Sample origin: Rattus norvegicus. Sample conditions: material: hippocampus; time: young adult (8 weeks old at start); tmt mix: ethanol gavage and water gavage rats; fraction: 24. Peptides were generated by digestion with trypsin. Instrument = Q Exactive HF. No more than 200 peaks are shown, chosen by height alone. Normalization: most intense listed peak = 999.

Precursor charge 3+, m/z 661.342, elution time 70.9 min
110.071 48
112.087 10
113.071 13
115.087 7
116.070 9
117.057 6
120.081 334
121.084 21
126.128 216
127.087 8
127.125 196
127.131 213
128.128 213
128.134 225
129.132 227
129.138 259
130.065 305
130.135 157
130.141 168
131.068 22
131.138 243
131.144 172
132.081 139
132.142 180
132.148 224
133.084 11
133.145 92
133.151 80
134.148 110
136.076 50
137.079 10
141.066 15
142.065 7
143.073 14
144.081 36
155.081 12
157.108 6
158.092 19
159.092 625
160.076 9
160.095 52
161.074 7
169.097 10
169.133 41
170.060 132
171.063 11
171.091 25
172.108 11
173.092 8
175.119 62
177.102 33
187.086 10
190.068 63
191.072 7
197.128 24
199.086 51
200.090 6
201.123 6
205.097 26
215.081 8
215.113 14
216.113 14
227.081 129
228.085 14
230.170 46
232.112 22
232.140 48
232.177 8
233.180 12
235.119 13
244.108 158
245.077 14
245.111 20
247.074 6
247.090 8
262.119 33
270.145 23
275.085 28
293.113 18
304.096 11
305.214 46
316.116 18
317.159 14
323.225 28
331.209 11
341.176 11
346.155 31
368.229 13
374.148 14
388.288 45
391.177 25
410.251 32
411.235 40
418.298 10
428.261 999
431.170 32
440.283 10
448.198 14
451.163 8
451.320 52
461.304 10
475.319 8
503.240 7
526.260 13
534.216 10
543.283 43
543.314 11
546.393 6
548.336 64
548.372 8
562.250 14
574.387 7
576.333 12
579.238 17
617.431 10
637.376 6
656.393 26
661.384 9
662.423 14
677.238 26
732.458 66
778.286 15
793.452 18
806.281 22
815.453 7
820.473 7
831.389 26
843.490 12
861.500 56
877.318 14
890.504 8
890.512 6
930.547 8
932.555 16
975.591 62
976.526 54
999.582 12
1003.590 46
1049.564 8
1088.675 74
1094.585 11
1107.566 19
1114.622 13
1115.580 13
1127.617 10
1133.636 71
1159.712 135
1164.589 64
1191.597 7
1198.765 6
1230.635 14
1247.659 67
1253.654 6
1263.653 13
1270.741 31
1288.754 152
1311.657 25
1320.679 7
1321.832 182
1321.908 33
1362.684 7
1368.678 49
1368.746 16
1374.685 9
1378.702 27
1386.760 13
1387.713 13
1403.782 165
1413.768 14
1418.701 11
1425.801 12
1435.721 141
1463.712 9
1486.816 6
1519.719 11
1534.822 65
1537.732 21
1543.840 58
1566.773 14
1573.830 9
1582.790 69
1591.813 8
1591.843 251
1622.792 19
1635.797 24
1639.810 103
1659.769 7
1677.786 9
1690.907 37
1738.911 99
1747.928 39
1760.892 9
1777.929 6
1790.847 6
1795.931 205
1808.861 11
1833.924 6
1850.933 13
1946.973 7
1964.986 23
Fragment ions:
175.119 y1
232.140 y2
331.209 y3
428.261 y4
543.283 y5
975.591 y6
1088.675 y7
1159.712 y8
1288.754 y9
1403.782 y10
1534.822 y11
1591.843 y12
1738.911 y13
1795.931 y14
244.108 b2
391.177 b3
448.198 b4
579.238 b5
157.108 y1-H2O
158.092 y1-NH3
215.113 y2-NH3
410.251 y4-H2O
411.235 y4-NH3
526.260 y5-NH3
1270.741 y9-H2O
1386.760 y10-NH3
1573.830 y12-H2O
1777.929 y14-H2O
1537.732 b11-NH3
216.113 a2
169.133 internal PV-CO
177.102 internal GF-CO
197.128 internal PV
205.097 internal GF
245.077 internal DE
247.074 internal MD
262.119 internal GFG
304.096 internal GMD
316.116 internal DEA
451.163 internal FGMD
546.393 internal LK(tmtpro)
548.336 internal K(tmtpro)D
617.431 internal ALK(tmtpro)
732.458 internal ALK(tmtpro)D
112.087 imm(R-NH3)
120.081 imm(F)
159.092 imm(W)
305.214 cleaved tag
126.128 reporter ion
127.125 reporter ion
127.131 reporter ion
128.128 reporter ion
128.134 reporter ion
129.132 reporter ion
129.138 reporter ion
130.135 reporter ion
130.141 reporter ion
131.138 reporter ion
131.144 reporter ion
132.142 reporter ion
132.148 reporter ion
133.145 reporter ion
133.151 reporter ion
134.148 reporter ion
121.084 imm(F) 13C
160.095 imm(W) 13C
245.111 b2 13C
Best match: WGFGMDEALK(tmtpro)DPVGR (0.99)
Formula: C83[13C]7H137N21[15N]2O25S
Explained intensity: 67%
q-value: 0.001
Source protein: Regulator of G-protein signaling 7 (Rgs7, P49803)